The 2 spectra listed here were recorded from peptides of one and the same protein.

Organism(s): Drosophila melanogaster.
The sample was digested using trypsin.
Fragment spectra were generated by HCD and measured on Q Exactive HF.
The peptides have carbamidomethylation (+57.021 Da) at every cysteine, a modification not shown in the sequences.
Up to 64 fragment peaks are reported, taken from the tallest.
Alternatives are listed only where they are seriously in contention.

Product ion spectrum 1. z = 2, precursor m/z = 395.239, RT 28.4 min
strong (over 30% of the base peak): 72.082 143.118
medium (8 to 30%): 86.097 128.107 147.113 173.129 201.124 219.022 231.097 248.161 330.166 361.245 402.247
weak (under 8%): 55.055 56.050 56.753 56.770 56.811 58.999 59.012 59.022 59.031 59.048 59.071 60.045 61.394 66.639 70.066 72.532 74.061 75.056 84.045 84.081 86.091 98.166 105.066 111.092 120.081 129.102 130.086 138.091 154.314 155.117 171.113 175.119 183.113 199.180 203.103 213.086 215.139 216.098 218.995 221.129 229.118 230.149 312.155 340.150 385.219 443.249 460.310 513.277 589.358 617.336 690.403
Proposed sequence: VTEVITK
Probability correct: 99%
Fragment assignments:
72.08 V immonium
74.06 T immonium
84.05 E-H2O immonium
84.08 K-NH3 immonium
86.10 L/I immonium
129.10 y1-H2O
130.09 y1-NH3
147.11 y1
173.13 a2
183.11 b2-H2O
201.12 b2
203.10 TE-CO internal
213.09 TE-H2O internal
215.14 IT internal
229.12 EV internal
230.15 y2-H2O
231.10 TE internal
248.16 y2
312.16 b3-H2O
330.17 b3
361.25 y3
443.25 TEVI internal
460.31 y4
589.36 y5
690.40 y6

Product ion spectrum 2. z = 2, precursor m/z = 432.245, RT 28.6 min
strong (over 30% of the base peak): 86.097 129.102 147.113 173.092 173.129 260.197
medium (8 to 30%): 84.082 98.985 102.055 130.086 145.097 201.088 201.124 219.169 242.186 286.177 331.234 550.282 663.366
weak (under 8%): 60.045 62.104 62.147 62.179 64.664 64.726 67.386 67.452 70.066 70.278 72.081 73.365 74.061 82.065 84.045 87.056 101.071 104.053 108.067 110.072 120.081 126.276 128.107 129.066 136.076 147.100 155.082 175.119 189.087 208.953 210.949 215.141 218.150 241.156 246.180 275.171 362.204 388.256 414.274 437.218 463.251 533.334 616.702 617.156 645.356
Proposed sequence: SIISTSGAK
Probability correct: 99%
Fragment assignments:
60.05 a1
74.06 T immonium
84.08 K-NH3 immonium
86.10 L/I immonium
101.07 GA-CO internal
129.07 GA internal
129.10 y1-H2O
130.09 y1-NH3
147.11 y1
173.09 y4-NH3++
173.13 a2
189.09 ST internal
201.12 b2
218.15 y2
275.17 y3
362.20 y4
463.25 y5
550.28 y6
645.36 y7-H2O
663.37 y7

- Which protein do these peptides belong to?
  Large ribosomal subunit protein mL45 (mRpL45, Q9VCX3).

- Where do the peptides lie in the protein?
  SIISTSGAK (129-137), VTEVITK (230-236).

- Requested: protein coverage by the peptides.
  16 of 361 residues covered (4%).